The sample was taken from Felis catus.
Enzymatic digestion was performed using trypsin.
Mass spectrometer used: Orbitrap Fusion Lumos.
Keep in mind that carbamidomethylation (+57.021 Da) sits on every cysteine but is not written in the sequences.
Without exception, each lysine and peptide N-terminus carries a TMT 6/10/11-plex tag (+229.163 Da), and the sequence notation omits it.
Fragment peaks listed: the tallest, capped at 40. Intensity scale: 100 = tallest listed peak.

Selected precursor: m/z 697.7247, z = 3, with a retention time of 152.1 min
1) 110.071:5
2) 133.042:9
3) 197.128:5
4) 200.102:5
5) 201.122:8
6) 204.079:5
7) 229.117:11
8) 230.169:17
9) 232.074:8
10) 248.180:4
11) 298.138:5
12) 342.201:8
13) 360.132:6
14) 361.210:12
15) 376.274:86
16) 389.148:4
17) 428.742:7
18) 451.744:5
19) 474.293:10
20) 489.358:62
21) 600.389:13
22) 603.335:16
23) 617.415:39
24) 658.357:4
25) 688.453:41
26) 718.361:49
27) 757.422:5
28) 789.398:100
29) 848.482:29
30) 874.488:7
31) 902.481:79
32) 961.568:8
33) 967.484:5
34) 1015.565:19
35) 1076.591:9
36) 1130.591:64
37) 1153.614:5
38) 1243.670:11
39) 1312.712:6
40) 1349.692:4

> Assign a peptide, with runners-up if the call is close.
1) MIEN[Deamidated]AILDLCAQLK | 0.99

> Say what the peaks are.
376.274 (y1) | 489.358 (y2) | 617.415 (y3) | 688.453 (y4) | 848.482 (y5) | 961.568 (y6) | 1076.591 (y7) | 361.210 (b1) | 474.293 (b2) | 603.335 (b3) | 718.361 (b4) | 789.398 (b5) | 902.481 (b6) | 1015.565 (b7) | 1130.591 (b8) | 1243.670 (b9) | 600.389 (y3-NH3) | 874.488 (a6) | 200.102 (int(AQ)) | 201.122 (int(LD-CO)) | 204.079 (int(CA-CO)) | 229.117 (int(LD)) | 232.074 (int(CA)) | 342.201 (int(ILD)) | 360.132 (int(CAQ)) | 389.148 (int(DLC)) | 133.042 (immonium C(cam)) | 230.169 (intact tag)

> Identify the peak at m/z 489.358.
The ion y2 gives the peak at m/z 489.358; it corresponds to the last 2 residues (LK), charge 1+.

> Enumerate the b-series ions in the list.
b1, b2, b3, b4, b5, b6, b7, b8 and b9.

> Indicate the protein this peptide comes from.
Acyl-coenzyme A oxidase (ACOX3, A0ABI7Z2U2), residues 621 to 634.

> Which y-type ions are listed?
y1, y2, y3, y4, y5, y6 and y7.